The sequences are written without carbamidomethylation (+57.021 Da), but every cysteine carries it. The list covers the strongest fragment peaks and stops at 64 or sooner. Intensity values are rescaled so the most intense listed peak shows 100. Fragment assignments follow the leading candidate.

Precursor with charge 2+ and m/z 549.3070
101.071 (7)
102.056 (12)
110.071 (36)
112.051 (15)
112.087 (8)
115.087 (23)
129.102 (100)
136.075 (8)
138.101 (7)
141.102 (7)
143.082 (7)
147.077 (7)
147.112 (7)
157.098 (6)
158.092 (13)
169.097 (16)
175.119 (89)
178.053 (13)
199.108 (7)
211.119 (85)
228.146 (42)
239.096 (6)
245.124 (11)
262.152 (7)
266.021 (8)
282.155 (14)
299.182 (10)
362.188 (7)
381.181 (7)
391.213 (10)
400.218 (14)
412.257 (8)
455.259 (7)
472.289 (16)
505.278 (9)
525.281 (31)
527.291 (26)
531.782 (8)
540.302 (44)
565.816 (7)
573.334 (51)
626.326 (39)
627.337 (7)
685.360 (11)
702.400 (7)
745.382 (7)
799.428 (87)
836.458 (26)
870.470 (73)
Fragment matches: {"y1": 175.119, "y2": 262.152, "y4": 472.289, "y5": 573.334, "y7": 799.428, "y7^2": 400.218, "y8": 870.470, "b2": 228.146, "b3": 299.182, "b5": 525.281, "b6": 626.326, "b7^2": 362.188, "b8": 836.458, "y1-NH3": 158.092, "y2-NH3": 245.124, "y4-NH3": 455.259, "y6-NH3": 685.360, "y7-H2O^2": 391.213, "y9-NH3^2": 505.278, "b2-NH3": 211.119, "b3-NH3": 282.155, "precursor-H2O^2": 540.302, "AP-CO internal": 141.102, "AP internal": 169.097, "TP internal": 199.108, "imm(E)": 102.056, "imm(R-NH3)": 112.087}
Likeliest peptide: ARAPETPLSR 0.99
Modifications: none; Calculated mass: 1096.5989 Da; Mass error: +0.5 ppm; Share of listed intensity explained: 69%; Bond coverage: 7 of 9; Protein's organism: Homo sapiens; Order not shown by the fragments: A1-R2, P4-E5

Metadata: Source organism: Homo sapiens. The sample: material: ejaculated spermatozoa. The proteins were cleaved with trypsin. How were the ions fragmented? By HCD.